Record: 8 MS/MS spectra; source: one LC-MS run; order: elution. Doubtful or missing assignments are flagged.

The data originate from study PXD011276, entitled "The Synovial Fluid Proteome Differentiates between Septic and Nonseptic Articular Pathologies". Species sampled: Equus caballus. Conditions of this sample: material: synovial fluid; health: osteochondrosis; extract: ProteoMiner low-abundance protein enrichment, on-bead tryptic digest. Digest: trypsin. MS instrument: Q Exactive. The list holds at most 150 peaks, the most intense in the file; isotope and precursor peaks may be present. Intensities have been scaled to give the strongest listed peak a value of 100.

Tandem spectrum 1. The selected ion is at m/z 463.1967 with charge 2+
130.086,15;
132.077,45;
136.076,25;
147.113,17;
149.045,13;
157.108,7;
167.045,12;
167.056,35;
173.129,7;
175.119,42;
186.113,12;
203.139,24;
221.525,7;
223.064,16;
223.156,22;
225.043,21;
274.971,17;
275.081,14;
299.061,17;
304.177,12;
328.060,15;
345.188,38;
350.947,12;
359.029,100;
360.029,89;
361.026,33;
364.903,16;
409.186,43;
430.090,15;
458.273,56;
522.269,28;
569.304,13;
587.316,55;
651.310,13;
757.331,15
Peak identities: 175.119 is y_1+ +R, 409.186 is y_3+ +SM[Oxidation], 522.269 is y_4+ +L, 651.310 is y_5+ +E, 275.081 is b_2+ +NC[Carbamidomethyl], 157.108 is y_1-H2O+, 345.188 is y_3-CH4SO+, 458.273 is y_4-CH4SO+, 587.316 is y_5-CH4SO+
Best candidate: NC[Carbamidomethyl]ELSM[Oxidation]R (0.98)
Modifications: carbamidomethylation on C2 and oxidation on M6
Monoisotopic mass: 924.3793 Da
Precursor error: -0.5 ppm
Cleavages seen: 4 of 6
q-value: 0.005
Stretches of unproven order: N1-C2, S5-M6

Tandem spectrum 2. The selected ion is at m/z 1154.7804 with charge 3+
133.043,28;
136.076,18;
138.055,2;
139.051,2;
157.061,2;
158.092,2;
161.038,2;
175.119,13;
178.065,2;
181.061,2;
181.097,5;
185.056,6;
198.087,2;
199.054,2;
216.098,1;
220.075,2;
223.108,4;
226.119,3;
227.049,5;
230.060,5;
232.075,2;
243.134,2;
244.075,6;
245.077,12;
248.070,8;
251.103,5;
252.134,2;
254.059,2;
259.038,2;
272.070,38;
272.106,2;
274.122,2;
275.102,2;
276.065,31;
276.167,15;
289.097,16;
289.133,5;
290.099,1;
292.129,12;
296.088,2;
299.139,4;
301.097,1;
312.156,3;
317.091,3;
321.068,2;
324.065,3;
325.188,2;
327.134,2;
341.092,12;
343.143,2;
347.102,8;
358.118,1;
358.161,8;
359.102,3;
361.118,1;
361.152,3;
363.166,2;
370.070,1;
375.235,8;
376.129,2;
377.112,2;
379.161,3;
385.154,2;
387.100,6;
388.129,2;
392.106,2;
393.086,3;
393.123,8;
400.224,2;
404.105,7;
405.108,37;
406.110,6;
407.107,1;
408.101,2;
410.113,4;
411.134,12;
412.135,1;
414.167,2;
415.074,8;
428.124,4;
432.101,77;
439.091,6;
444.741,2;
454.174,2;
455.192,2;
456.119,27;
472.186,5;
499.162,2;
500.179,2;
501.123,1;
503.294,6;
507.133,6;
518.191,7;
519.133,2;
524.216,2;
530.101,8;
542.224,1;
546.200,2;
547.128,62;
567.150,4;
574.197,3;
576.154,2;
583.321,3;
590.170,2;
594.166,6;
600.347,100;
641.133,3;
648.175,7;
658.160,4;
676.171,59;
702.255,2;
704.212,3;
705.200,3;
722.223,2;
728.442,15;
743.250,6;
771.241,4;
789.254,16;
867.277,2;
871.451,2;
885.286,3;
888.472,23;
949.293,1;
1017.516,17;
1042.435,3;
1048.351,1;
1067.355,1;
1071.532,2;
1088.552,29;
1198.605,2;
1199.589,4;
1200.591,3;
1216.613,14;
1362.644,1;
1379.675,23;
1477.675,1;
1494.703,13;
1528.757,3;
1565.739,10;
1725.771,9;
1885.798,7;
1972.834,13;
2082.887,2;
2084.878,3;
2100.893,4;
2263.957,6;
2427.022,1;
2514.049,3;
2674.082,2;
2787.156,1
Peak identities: 175.119 is y_1+ +R, 276.167 is y_2+ +T, 375.235 is y_3+ +V, 503.294 is y_4+ +Q, 600.347 is y_5+ +P, 728.442 is y_6+ +K, 888.472 is y_7+ +C[Carbamidomethyl], 444.741 is y_7++, 1017.516 is y_8+ +E, 1088.552 is y_9+ +A, 1216.613 is y_10+ +Q, 1379.675 is y_11+ +Y, 1494.703 is y_12+ +D, 1565.739 is y_13+ +A, 1725.771 is y_14+ +C[Carbamidomethyl], 1885.798 is y_15+ +C[Carbamidomethyl], 1972.834 is y_16+ +S, 2100.893 is y_17+ +Q, 2263.957 is y_18+ +Y, 2427.022 is y_19+ +Y, 2514.049 is y_20+ +S, 2674.082 is y_21+ +C[Carbamidomethyl], 2787.156 is y_22+ +L, 272.070 is b_2+ +C[Carbamidomethyl]Q[Ammonia-loss], 432.101 is b_3+ +C[Carbamidomethyl], 547.128 is b_4+ +D, 676.171 is b_5+ +E, 789.254 is b_6+ +L, 949.293 is b_7+ +C[Carbamidomethyl], 158.092 is y_1-NH3+, 583.321 is y_5-NH3+, 871.451 is y_7-NH3+, 1071.532 is y_9-NH3+, 1198.605 is y_10-H2O+, 1199.589 is y_10-NH3+, 1362.644 is y_11-NH3+, 1477.675 is y_12-NH3+, 2082.887 is y_17-H2O+, 1042.435 is y_17-NH3++, 254.059 is b_2-H2O+, 415.074 is b_3-NH3+, 530.101 is b_4-NH3+, 658.160 is b_5-H2O+, 771.241 is b_6-H2O+, 133.043 is a_1+, 244.075 is a_2+, 404.105 is a_3+, 519.133 is a_4+, 648.175 is a_5+, 198.087 is internal QS-H2O, 216.098 is internal QS, 220.075 is internal C[Carbamidomethyl]S-CO, 223.108 is internal SY-CO, 226.119 is internal PQ, 230.060 is internal C[Carbamidomethyl]S-H2O, 232.075 is internal C[Carbamidomethyl]A, 243.134 is internal EL, 245.077 is internal DE, 248.070 is internal C[Carbamidomethyl]S, 251.103 is internal SY, 274.122 is internal LC[Carbamidomethyl], 276.065 is internal C[Carbamidomethyl]D, 289.133 is internal C[Carbamidomethyl]K, 292.129 is internal YQ, 299.139 is internal YY-CO, 321.068 is internal C[Carbamidomethyl]C[Carbamidomethyl], 325.188 is internal PQV, 327.134 is internal YY, 343.143 is internal LC[Carbamidomethyl]S-H2O, 347.102 is internal C[Carbamidomethyl]AD, 358.118 is internal QSC[Carbamidomethyl]-H2O, 358.161 is internal DEL, 361.118 is internal AEC[Carbamidomethyl], 361.152 is internal LC[Carbamidomethyl]S, 363.166 is internal YQA, 376.129 is internal QSC[Carbamidomethyl], 379.161 is internal YQS, 387.100 is internal Q[Ammonia-loss]C[Carbamidomethyl]D, 392.106 is internal C[Carbamidomethyl]C[Carbamidomethyl]A, 393.123 is internal C[Carbamidomethyl]SY-H2O, 405.108 is internal C[Carbamidomethyl]DE, 408.101 is internal SC[Carbamidomethyl]C[Carbamidomethyl], 411.134 is internal C[Carbamidomethyl]SY, 414.167 is internal SYY, 455.192 is internal YYQ, 507.133 is internal C[Carbamidomethyl]C[Carbamidomethyl]AD, 518.191 is internal C[Carbamidomethyl]DEL, 524.216 is internal LC[Carbamidomethyl]SY, 542.224 is internal SYYQ, 574.197 is internal C[Carbamidomethyl]SYY, 136.076 is immonium Y, 406.110 is internal C[Carbamidomethyl]DE iso1, 412.135 is internal C[Carbamidomethyl]SY iso1, 1200.591 is y_10-NH3+ iso1
Best candidate: C[Carbamidomethyl]Q[Ammonia-loss]C[Carbamidomethyl]DELC[Carbamidomethyl]SYYQSC[Carbamidomethyl]C[Carbamidomethyl]ADYQAEC[Carbamidomethyl]KPQVTR (0.75)

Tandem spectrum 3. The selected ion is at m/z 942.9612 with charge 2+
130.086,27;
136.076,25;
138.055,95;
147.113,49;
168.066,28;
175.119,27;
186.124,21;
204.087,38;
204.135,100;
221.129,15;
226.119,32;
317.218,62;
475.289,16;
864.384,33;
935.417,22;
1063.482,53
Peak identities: 147.113 is y_1+ +K, 204.135 is y_2+ +G, 317.218 is y_3+ +L, 475.289 is y_5+ +SA, 864.384 is b_7+, 935.417 is b_8+ +A, 1063.482 is b_9+ +Q, 130.086 is y_1-NH3+, 186.124 is y_2-H2O+, 136.076 is immonium Y
Best candidate: [Carbamidomethyl]-DSGREYVAQFEASALGK (0.30)

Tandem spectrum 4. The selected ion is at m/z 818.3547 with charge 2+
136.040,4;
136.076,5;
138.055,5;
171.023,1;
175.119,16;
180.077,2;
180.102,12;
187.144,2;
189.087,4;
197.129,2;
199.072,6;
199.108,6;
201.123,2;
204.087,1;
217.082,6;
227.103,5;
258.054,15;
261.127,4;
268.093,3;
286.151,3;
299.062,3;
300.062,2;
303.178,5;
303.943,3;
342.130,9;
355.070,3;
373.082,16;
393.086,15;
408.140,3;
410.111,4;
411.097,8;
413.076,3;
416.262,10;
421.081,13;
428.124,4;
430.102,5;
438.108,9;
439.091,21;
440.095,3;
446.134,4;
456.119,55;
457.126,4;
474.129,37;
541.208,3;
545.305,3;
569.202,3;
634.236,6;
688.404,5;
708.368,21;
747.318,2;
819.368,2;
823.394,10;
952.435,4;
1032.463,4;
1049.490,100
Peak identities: 175.119 is y_1+ +R, 303.178 is y_2+ +Q, 416.262 is y_3+ +I, 545.305 is y_4+ +E, 708.368 is y_5+ +Y, 823.394 is y_6+ +D, 952.435 is y_7+ +E, 1049.490 is y_8+ +P, 258.054 is b_2+ +C[Carbamidomethyl]N[Ammonia-loss], 373.082 is b_3+ +D, 474.129 is b_4+ +T, 286.151 is y_2-NH3+, 1032.463 is y_8-NH3+, 355.070 is b_3-H2O+, 456.119 is b_4-H2O+, 569.202 is b_5-H2O+, 446.134 is a_4+, 189.087 is internal DT-CO, 199.072 is internal DT-H2O, 199.108 is internal PE-CO, 217.082 is internal DT, 227.103 is internal PE, 342.130 is internal PED, 408.140 is internal EDY, 634.236 is internal PEDYE, 747.318 is internal PEDYEI, 136.076 is immonium Y, 457.126 is b_4-H2O+ iso1
Best candidate: C[Carbamidomethyl]N[Ammonia-loss]DTIPEDYEIQR (0.75)

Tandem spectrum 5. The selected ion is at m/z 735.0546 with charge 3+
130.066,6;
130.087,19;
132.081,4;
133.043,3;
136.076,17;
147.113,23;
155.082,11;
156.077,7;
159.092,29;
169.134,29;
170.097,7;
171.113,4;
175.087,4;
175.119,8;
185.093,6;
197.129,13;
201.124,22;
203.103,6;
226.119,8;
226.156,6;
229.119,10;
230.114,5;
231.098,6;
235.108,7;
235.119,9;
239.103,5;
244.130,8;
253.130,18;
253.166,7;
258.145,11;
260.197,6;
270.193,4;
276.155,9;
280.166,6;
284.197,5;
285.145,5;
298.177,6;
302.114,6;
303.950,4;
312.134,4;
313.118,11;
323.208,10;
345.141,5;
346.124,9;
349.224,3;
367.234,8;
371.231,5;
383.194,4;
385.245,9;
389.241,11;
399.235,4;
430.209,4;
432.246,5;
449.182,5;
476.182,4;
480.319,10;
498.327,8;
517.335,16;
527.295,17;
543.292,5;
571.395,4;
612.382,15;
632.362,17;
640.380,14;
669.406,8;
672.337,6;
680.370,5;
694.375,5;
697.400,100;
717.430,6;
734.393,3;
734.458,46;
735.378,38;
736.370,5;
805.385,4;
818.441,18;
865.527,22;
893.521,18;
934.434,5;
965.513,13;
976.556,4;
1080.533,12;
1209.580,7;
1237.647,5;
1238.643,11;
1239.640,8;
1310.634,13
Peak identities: 147.113 is y_1+ +K, 276.155 is y_2+ +E, 389.241 is y_3+ +L, 517.335 is y_4+ +K, 632.362 is y_5+ +D, 818.441 is y_6+ +W, 965.513 is y_7+ +F, 1080.533 is y_8+ +D, 1209.580 is y_9+ +Q[Deamidated], 1310.634 is y_10+ +T, 270.193 is b_2+ +LR, 399.235 is b_3+ +E, 527.295 is b_4+ +Q, 640.380 is b_5+ +L, 697.400 is b_6+ +G, 893.521 is b_8+ +PV, 1238.643 is b_11+ +TQ[Deamidated]D, 130.087 is y_1-NH3+, 258.145 is y_2-H2O+, 371.231 is y_3-H2O+, 253.166 is b_2-NH3+, 680.370 is b_6-NH3+, 976.556 is b_9-H2O+, 612.382 is a_5+, 669.406 is a_6+, 865.527 is a_8+, 155.082 is internal GP, 169.134 is internal PV-CO, 171.113 is internal LG, 197.129 is internal PV, 201.124 is internal VT, 203.103 is internal TQ[Deamidated]-CO, 231.098 is internal TQ[Deamidated], 244.130 is internal DK, 280.166 is internal PVT-H2O, 298.177 is internal PVT, 302.114 is internal WD, 346.124 is internal TQ[Deamidated]D, 367.234 is internal LGPV, 430.209 is internal WDK, 449.182 is internal DFW, 543.292 is internal WDKL, 159.092 is immonium W, 1239.640 is b_11+ iso1
Best candidate: LREQLGPVTQ[Deamidated]DFWDKLEK (0.98)
Modifications: deamidation on Q10
Monoisotopic mass: 2202.1321 Da
Precursor error: +4.5 ppm
Cleavages seen: 15 of 17
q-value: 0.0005
Stretches of unproven order: L1-R2, P7-V8

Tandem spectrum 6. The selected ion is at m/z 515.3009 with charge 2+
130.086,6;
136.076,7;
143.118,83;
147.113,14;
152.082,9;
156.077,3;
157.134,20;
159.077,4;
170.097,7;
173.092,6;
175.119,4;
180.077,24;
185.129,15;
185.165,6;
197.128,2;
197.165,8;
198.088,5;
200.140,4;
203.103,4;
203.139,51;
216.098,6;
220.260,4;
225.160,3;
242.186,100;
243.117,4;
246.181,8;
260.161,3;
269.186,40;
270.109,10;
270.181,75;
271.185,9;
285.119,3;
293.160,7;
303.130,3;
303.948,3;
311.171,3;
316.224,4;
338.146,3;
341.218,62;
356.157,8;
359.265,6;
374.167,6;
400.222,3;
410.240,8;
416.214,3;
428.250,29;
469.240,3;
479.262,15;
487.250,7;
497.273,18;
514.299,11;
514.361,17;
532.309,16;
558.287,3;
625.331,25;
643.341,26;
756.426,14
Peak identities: 203.139 is y_2+ +LA, 270.181 is b_2+ +[Carbamidomethyl]-LV, 341.218 is b_3+ +A, 428.250 is b_4+ +S, 643.341 is b_6+ +SQ, 756.426 is b_7+ +L, 185.129 is y_2-H2O+, 410.240 is b_4-H2O+, 497.273 is b_5-H2O+, 625.331 is b_6-H2O+, 143.118 is a_1+, 242.186 is a_2+, 159.077 is internal AS, 198.088 is internal SQ-H2O, 216.098 is internal SQ, 285.119 is internal SSQ-H2O, 303.130 is internal SSQ, 374.167 is internal ASSQ, 400.222 is internal SQLA, 416.214 is internal SSQL, 271.185 is b_2+ iso1
Best candidate: [Carbamidomethyl]-LVASSQLALA (0.75)

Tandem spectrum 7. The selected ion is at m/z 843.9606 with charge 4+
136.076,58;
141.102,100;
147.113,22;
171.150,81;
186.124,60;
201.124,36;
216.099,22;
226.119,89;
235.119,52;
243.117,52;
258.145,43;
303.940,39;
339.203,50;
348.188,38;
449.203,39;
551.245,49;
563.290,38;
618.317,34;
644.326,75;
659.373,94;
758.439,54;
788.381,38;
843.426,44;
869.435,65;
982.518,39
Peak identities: 147.113 is y_1+ +K, 659.373 is y_6+, 758.439 is y_7+ +V, 186.124 is b_1+ +[Carbamidomethyl]-K, 644.326 is b_5+, 869.435 is b_7+ +PQ, 982.518 is b_8+ +L, 258.145 is y_2-NH3+, 339.203 is internal LPQ
Best candidate: [Carbamidomethyl]-KTDELPQLVTLPHPNLHGPEILDVPSTVQK (0.35)

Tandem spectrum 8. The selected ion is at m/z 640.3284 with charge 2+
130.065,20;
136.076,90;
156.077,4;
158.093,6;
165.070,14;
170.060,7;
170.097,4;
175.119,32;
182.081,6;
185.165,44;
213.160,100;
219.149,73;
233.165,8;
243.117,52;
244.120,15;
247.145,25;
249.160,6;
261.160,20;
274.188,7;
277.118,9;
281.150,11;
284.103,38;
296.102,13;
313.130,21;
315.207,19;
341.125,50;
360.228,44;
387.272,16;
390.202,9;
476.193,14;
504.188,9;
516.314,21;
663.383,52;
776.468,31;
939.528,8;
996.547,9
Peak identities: 175.119 is y_1+ +R, 274.188 is y_2+ +V, 387.272 is y_3+ +L, 516.314 is y_4+ +E, 663.383 is y_5+ +F, 776.468 is y_6+ +L, 939.528 is y_7+ +Y, 996.547 is y_8+ +G, 284.103 is b_2+ +WN[Ammonia-loss], 341.125 is b_3+ +G, 504.188 is b_4+ +Y, 158.093 is y_1-NH3+, 313.130 is a_3+, 476.193 is a_4+, 185.165 is internal LV-CO, 213.160 is internal LV, 233.165 is internal LF-CO, 261.160 is internal LF, 277.118 is internal FE, 390.202 is internal LFE, 136.076 is immonium Y
Best candidate: WN[Ammonia-loss]GYLFELVR (0.75)